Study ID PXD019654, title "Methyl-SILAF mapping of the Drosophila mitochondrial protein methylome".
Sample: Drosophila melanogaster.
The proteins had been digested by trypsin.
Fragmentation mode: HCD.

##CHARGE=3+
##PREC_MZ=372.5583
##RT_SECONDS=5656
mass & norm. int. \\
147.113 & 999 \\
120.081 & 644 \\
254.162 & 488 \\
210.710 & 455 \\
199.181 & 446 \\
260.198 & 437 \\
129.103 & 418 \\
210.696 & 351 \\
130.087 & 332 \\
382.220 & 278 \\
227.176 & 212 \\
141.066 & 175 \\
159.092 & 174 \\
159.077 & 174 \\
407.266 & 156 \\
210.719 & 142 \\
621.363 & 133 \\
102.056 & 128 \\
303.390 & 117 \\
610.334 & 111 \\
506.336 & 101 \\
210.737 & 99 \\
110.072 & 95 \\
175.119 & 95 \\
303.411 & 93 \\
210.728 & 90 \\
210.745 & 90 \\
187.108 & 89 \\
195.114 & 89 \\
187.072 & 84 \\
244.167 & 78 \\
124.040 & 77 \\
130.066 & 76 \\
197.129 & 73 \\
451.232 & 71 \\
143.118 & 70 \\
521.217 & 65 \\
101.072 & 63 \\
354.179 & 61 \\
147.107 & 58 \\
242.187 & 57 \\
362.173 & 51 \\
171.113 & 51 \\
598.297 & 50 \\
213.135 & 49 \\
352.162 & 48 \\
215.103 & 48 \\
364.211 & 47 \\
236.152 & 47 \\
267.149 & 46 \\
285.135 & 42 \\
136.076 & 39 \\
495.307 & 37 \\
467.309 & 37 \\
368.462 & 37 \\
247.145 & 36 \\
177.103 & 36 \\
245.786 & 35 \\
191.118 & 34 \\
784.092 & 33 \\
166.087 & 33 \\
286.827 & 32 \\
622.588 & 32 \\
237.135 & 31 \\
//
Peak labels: 147.113 (y1+), 260.198 (y2+), 407.266 (y3+), 506.336 (y4+), 621.363 (y5+), 254.162 (b2+), 382.220 (b3+), 495.307 (b4+), 610.334 (b5+), 129.103 (y1-H2O+), 130.087 (y1-NH3+), 242.187 (y2-H2O+), 236.152 (b2-H2O+), 237.135 (b2-NH3+), 364.211 (b3-H2O+), 467.309 (a4+), 187.108 (int DV-CO), 215.103 (int DV), 247.145 (int VF), 362.173 (int DVF), 101.072 (Imm-Q), 120.081 (Imm-F)
Best match: RPQLDVFLK - 0.99
Chemical formula: C52H86N14O13 | Theoretical neutral mass: 1114.6499 Da | Mass error: +2.9 ppm | Bonds covered: 7 of 8 | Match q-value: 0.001 | Protein match: ATP synthase subunit g (ATPsynG, Q9VKM3) | Species: Drosophila melanogaster | Observed mass: 1114.653 Da | Cleavage: one end was not made by the enzyme